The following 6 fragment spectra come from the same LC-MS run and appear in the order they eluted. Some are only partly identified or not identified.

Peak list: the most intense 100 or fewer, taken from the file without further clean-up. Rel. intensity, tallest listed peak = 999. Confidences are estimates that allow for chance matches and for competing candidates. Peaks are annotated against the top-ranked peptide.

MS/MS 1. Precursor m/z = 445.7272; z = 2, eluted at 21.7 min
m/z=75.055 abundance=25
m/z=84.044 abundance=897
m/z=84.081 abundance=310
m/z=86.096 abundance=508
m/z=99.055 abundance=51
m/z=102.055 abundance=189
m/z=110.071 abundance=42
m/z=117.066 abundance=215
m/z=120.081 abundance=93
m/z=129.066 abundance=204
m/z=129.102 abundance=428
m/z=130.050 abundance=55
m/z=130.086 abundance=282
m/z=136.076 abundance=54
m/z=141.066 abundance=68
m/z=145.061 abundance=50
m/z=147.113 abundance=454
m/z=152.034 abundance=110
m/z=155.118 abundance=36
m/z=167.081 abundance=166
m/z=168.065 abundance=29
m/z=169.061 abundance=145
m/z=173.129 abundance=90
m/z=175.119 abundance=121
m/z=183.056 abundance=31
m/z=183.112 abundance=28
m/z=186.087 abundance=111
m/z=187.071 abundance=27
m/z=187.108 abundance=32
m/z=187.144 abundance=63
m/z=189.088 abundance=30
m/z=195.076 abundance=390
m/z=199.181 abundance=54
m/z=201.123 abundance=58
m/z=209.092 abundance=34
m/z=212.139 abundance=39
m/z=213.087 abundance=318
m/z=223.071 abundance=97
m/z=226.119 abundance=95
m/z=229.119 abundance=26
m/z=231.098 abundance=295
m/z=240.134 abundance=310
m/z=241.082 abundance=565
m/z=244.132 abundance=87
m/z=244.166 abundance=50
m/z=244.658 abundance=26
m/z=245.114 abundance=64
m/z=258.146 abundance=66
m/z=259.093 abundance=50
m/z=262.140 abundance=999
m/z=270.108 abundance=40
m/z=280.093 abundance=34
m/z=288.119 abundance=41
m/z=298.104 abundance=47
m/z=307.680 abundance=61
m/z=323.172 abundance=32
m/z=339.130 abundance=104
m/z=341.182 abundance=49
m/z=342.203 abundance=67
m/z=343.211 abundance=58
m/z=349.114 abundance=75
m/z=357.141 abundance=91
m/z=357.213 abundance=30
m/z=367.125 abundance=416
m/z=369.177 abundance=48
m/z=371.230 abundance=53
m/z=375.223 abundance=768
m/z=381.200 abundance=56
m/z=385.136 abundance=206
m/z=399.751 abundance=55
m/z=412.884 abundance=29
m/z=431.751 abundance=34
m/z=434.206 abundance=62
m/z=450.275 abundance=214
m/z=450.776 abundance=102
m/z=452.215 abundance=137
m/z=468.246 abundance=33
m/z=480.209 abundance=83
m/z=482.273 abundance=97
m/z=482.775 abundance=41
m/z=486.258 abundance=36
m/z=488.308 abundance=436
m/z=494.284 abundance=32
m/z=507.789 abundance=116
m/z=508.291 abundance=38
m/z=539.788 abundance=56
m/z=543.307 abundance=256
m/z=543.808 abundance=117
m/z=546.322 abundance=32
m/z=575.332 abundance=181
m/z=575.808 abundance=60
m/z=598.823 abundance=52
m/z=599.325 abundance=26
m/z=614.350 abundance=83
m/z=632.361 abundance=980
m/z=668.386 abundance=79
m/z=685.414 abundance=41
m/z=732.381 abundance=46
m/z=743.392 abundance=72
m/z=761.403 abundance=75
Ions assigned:
y1: 147.113
y2: 262.140
y3: 375.223
y7: 761.403
b3: 288.119
y1-H2O: 129.102
y1-NH3: 130.086
y2-H2O: 244.132
y2-NH3: 245.114
y3-H2O: 357.213
y4-H2O: 486.258
y7-H2O: 743.392
b3-H2O: 270.108
b4-H2O: 369.177
a1: 102.055
int(ASV-H2O): 240.134
int(ASV): 258.146
int(VEL): 342.203
immonium E-H2O: 84.044
immonium K-NH3: 84.081
immonium L/I: 86.096
Top candidate: EASVELDK (confidence 0.65) / EEGISVEK (confidence 0.20)
More than one sequence is compatible with the scan.

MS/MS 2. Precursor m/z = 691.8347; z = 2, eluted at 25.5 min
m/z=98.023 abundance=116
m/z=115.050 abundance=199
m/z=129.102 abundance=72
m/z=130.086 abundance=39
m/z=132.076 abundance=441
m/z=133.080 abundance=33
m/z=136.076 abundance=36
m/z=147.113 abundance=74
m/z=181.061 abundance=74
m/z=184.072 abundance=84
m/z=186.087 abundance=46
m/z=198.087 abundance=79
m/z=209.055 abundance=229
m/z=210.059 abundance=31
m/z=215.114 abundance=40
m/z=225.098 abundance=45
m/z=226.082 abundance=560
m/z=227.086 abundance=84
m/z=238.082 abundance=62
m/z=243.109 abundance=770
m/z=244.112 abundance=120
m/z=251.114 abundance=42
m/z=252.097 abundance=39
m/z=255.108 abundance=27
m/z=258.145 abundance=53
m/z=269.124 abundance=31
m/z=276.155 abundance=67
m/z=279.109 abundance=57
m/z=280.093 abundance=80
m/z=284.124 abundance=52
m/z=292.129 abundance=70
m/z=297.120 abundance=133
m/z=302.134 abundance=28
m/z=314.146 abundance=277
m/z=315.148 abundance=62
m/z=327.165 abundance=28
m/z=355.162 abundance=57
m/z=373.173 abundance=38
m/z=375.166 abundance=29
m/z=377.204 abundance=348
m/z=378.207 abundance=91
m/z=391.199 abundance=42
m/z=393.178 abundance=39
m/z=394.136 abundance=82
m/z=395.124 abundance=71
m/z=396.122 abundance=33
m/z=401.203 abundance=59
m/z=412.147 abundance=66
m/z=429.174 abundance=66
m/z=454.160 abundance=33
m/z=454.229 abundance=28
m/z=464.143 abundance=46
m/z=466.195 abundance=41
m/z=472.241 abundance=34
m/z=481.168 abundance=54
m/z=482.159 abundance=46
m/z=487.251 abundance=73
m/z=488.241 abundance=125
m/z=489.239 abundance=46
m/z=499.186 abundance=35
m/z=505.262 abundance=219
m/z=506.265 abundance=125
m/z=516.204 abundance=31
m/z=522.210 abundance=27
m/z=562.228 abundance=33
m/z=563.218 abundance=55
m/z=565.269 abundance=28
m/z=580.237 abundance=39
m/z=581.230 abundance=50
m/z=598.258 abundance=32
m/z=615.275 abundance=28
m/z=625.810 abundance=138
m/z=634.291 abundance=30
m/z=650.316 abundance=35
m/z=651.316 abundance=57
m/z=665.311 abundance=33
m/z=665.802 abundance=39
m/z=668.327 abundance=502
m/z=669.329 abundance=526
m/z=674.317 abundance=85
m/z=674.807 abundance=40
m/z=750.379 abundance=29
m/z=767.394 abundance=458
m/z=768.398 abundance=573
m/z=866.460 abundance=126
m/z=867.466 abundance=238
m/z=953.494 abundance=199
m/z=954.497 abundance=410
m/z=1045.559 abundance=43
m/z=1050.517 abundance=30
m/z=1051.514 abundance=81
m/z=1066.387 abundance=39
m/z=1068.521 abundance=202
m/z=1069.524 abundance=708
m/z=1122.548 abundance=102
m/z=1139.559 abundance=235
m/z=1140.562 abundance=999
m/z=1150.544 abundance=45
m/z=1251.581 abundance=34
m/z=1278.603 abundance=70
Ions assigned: none
Top candidate: unassigned
A peptide near this m/z would explain some peaks: NQADSVVYQTEK/2 at m/z 691.33, with y1 147.113, b2 243.109, y2 276.155, b3 314.146, y3 377.204, b4 429.174, y4 505.262, b5 516.204, b6 615.275, y5 668.327, y6 767.394, y7 866.460, y8 953.494, y9 1068.521, y10 1139.559

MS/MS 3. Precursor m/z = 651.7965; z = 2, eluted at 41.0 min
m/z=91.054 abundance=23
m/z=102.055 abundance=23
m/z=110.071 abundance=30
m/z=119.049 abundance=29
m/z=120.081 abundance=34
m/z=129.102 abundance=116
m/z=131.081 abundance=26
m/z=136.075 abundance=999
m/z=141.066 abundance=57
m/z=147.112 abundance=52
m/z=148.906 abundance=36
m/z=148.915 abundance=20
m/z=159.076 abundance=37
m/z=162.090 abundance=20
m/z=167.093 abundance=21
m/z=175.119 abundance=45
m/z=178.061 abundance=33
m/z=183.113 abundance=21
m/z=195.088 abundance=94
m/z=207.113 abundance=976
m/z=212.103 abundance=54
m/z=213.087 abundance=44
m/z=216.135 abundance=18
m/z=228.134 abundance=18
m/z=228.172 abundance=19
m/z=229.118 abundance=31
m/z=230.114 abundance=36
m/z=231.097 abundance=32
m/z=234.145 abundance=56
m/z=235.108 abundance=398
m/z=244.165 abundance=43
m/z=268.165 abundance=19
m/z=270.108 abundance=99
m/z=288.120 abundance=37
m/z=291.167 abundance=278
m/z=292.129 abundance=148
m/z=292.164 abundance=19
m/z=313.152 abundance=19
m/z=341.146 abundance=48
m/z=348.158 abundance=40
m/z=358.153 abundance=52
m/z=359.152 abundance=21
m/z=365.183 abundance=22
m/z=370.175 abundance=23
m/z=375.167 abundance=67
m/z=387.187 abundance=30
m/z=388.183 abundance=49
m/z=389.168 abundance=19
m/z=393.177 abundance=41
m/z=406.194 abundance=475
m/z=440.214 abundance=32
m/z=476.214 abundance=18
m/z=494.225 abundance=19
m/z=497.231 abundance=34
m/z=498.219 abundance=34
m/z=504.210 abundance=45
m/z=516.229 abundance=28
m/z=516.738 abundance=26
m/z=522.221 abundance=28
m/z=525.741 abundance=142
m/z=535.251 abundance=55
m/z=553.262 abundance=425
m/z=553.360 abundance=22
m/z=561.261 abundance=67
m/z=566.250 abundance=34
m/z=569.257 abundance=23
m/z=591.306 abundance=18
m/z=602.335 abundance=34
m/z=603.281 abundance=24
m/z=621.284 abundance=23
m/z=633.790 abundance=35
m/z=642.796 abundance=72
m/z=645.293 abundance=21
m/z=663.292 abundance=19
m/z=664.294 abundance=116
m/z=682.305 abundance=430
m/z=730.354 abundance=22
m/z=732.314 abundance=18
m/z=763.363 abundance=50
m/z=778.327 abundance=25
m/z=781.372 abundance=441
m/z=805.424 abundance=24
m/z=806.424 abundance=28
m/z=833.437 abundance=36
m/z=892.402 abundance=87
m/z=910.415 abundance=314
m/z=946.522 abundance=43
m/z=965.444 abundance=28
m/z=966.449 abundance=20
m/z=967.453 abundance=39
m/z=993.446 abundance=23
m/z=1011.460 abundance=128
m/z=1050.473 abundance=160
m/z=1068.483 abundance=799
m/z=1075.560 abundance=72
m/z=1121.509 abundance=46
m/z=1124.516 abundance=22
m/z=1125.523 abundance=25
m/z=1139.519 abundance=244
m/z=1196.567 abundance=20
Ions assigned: none
Top candidate: no confident match

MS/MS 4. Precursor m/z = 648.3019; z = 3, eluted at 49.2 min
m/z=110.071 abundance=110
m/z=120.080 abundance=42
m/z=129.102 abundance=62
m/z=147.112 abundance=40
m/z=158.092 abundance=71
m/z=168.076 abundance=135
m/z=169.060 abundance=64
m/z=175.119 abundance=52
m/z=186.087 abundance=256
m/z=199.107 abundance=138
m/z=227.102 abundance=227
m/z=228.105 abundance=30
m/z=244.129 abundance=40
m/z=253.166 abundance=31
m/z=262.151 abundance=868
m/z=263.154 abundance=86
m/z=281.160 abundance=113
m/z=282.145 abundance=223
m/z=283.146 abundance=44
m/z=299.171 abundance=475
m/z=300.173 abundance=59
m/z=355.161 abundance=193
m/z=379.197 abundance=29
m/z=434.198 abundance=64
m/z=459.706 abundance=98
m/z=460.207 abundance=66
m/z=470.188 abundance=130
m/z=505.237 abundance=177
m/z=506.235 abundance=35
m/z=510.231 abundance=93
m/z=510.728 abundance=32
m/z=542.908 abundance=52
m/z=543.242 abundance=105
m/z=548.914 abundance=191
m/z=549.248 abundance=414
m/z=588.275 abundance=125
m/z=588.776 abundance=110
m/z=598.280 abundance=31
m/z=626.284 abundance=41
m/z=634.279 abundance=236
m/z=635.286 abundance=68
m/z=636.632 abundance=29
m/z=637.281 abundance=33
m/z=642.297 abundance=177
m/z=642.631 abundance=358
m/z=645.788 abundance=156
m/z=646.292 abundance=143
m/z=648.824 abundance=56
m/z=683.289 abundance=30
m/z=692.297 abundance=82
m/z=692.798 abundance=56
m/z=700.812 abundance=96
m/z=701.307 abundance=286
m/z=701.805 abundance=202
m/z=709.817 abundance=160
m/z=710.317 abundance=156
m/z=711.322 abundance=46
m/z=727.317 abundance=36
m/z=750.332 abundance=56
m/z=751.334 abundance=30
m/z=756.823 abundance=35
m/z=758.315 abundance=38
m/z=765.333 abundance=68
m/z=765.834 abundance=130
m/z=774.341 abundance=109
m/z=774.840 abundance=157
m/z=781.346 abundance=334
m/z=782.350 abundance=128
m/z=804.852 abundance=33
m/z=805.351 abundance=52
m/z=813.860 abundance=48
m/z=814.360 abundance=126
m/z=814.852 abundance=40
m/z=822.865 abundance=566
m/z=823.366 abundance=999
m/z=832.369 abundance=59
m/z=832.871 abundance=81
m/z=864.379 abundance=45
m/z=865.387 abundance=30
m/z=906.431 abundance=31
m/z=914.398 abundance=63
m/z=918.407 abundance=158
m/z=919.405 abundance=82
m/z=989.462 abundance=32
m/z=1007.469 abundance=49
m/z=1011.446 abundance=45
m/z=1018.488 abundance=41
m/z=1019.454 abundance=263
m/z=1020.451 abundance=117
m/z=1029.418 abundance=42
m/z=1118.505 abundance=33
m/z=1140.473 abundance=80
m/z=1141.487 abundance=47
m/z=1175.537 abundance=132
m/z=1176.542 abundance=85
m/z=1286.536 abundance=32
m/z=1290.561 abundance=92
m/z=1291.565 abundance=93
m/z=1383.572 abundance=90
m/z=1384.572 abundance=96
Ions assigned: none
Top candidate: unknown

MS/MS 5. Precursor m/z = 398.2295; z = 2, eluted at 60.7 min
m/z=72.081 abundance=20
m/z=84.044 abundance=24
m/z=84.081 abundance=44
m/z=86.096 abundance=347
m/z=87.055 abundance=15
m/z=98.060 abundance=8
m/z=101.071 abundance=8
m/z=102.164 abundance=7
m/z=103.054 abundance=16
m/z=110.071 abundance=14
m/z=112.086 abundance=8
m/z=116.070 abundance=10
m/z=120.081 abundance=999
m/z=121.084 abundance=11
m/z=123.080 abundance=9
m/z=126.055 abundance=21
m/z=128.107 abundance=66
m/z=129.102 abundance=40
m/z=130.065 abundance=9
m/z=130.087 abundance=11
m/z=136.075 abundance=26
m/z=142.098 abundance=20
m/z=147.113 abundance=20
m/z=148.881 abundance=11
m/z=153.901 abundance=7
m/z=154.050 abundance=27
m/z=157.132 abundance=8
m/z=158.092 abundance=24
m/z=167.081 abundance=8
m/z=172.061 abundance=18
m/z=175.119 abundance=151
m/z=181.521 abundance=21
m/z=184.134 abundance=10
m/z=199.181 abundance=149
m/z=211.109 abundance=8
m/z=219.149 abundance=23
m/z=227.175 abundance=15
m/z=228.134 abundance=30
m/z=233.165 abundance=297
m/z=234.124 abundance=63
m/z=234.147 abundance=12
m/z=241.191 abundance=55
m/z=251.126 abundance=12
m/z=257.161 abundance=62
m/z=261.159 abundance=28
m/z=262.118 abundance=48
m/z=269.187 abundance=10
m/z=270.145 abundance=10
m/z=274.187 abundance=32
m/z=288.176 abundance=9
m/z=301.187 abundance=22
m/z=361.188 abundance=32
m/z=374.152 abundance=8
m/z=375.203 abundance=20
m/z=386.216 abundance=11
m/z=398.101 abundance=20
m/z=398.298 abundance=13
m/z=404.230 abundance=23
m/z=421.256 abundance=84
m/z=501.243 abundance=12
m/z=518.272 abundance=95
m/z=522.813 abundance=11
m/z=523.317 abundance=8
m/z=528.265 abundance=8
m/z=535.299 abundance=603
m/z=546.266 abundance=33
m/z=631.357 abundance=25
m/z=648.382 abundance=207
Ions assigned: none
Top candidate: no confident match

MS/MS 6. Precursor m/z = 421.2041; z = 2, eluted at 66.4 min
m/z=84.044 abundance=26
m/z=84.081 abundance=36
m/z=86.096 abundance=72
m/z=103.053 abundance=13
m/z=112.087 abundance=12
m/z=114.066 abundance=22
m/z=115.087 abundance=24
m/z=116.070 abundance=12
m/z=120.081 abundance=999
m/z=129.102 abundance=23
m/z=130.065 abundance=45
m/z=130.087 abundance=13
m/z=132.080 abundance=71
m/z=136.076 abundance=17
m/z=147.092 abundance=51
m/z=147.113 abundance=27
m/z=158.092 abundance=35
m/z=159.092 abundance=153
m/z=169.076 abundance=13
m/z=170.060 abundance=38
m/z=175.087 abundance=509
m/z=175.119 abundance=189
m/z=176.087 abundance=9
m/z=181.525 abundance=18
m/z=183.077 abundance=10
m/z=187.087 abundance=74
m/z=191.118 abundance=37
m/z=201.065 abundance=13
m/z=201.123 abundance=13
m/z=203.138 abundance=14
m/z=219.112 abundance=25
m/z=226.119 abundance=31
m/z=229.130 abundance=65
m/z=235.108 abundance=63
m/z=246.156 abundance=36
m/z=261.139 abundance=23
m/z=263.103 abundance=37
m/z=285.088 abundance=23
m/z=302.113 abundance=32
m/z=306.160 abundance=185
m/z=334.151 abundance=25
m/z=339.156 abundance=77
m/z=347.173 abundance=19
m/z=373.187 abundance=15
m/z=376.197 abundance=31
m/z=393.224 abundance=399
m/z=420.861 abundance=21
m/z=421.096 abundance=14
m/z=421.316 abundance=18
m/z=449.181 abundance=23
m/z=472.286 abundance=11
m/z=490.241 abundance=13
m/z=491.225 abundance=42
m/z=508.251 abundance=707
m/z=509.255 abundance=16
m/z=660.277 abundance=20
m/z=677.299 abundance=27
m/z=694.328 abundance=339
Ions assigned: none
Top candidate: unknown

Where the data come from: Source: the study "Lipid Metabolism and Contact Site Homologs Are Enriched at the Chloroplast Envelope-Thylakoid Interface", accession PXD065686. The sample material stems from Lathyrus oleraceus. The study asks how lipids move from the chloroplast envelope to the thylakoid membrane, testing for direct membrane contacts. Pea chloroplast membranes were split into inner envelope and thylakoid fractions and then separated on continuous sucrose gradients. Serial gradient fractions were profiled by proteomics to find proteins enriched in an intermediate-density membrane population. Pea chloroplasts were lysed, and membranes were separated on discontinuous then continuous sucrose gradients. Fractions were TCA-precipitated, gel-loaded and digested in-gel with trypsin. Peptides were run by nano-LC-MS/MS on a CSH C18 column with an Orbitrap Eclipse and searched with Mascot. Recorded for this sample: material: chloroplast membrane fraction; extract: sucrose gradient membrane fraction, in-gel tryptic digest. Digestion: trypsin. Instrument of acquisition: Orbitrap Eclipse.